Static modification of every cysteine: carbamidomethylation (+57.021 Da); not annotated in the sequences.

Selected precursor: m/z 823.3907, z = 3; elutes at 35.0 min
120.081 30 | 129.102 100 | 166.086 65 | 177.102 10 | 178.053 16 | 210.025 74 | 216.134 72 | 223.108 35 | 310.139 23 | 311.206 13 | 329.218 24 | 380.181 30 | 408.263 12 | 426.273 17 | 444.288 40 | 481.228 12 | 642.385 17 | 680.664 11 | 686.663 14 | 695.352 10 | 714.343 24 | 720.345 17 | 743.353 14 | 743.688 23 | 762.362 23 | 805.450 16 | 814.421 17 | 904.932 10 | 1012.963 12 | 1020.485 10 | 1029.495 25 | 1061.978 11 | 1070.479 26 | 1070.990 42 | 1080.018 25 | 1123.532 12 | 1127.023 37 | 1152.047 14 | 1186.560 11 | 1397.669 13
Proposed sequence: SKIDSEGGVSANHTSRATSTATSGF
How sure: very likely
Other possibilities: nothing close
Modifications: none
Formula: C100H162N32O41
Calculated mass: 2467.1575 Da
Mass error: -2.9 ppm
Explained intensity: 48%
Cleavages seen: 9 of 24
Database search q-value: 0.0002
From protein: Peroxisomal multifunctional enzyme type 2 (HSD17B4, P51659)
Location: 300-324
What each peak is:
ion	m/z
imm F	120.081
y1	166.086
b2	216.134
y2	223.108
y3	310.139
b3-H2O	311.206
b3	329.218
y19²⁺	904.932
y21²⁺	1012.963
b21-H2O²⁺	1020.485
b21²⁺	1029.495
y22²⁺	1070.479
y22²⁺ 13C	1070.990
b22²⁺	1080.018
b23²⁺	1123.532
y23²⁺	1127.023
b24²⁺	1152.047
y12	1186.560

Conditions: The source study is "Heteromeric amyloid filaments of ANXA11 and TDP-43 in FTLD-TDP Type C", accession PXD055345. organism=Homo sapiens. Conditions of this sample: material: prefrontal cortex, sarkosyl-insoluble filament extract; clinical group: FTLD-TDP type C; extract: sarkosyl-insoluble, chymotrypsin digest; fraction: 2. Proteolysis: chymotrypsin. Spectra were recorded on Q Exactive Plus using HCD fragmentation.